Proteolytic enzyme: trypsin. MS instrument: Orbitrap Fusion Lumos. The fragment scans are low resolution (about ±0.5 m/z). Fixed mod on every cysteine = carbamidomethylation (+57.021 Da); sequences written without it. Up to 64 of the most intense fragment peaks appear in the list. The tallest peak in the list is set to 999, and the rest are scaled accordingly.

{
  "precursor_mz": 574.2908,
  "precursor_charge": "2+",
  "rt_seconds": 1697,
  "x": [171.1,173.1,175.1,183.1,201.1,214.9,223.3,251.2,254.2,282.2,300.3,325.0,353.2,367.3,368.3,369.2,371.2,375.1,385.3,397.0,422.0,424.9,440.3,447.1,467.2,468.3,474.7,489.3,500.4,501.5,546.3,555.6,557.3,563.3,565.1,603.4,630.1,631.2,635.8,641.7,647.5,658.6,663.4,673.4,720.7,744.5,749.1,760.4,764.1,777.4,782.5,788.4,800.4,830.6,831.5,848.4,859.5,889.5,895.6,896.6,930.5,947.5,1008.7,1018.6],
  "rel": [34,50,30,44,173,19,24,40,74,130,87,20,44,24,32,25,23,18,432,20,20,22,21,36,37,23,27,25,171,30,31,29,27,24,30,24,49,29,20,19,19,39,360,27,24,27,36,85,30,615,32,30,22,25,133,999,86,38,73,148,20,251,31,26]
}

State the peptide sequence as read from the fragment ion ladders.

The precursor appears at m/z 574.2908 with charge 2+; its neutral mass is 1146.567 Da.

y-ion ladder, read starting at the C-terminus, from H2O plus a proton (19.018):
y1 175.1: +156.1 = R
y3 385.3: +210.2 = a gap that fits L/I + P (order open)
y4 500.4: +115.1 = D
y5 663.4: +163.0 = Y
y6 777.4: +114.0 = N
y7 848.4: +71.0 = A
y8 947.5: +99.1 = V
y9 1018.6: +71.1 = A
From: last y ion; to: whole peptide (MH+); difference: 129.0 = E

From the N-terminus, the b series, with one proton (1.007) as its origin:
b2 201.1: +200.1 = a gap that fits A + E, or L/I + S, or T + V (order open)
b3 300.3: +99.2 = V
b4 371.2: +70.9 = A

Putting the steps together: EAVANYD<gap 210.2>R. This is not a full sequence.

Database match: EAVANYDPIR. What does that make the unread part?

210.2 = PI (calculated 210.137)
Whole peptide: calculated 1146.567 Da, measured 1146.567.

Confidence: 99%
Matched peaks:
y1 175.1
y3 385.3
y4 500.4
y5 663.4
y6 777.4
y7 848.4
y8 947.5
y9 1018.6
b2 201.1
b3 300.3
b4 371.2
y3-18 367.3
y3-17 368.3
y6-17 760.4
y7-17 831.5
y8-17 930.5
b2-18 183.1
b3-18 282.2
b4-18 353.2
b5-18 467.2
a2 173.1
y4+i 501.5